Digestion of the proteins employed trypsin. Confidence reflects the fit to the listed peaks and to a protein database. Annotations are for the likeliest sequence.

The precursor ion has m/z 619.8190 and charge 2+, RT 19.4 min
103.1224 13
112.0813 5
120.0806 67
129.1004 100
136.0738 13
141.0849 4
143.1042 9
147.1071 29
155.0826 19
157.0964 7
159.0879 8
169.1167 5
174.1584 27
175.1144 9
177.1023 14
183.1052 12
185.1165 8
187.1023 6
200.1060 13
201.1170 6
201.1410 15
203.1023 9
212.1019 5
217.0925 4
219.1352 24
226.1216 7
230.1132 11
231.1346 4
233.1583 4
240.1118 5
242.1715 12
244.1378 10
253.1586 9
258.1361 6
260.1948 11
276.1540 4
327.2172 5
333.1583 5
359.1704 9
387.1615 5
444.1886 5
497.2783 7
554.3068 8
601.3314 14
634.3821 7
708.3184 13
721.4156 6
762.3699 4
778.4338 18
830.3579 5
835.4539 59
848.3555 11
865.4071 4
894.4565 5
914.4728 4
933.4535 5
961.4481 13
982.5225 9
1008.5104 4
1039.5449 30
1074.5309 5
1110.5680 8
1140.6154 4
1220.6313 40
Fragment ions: y2 +LK 260.19; y6 634.38; y7 +S 721.42; y8 +G 778.43; y9 +G 835.45; y10 +F 982.52; y11 +G 1039.54; y12 +A 1110.57; b2 +QA 200.11; b4-NH3 387.16; b5-NH3 444.19; b10-H2O 848.36; b11-H2O 961.45; b12-H2O 1074.53; internal-AGFG 333.16; imm F 120.08
Shortlist:
1. QAGFGGSSSSILK (90%)
Mods: none | Formula: C53H87N15O19 | Cleavages seen: 8 of 12 | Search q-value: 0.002 | Observed mass: 1237.623 Da | Order not fixed by the main ion series: S8-I11, L12-K13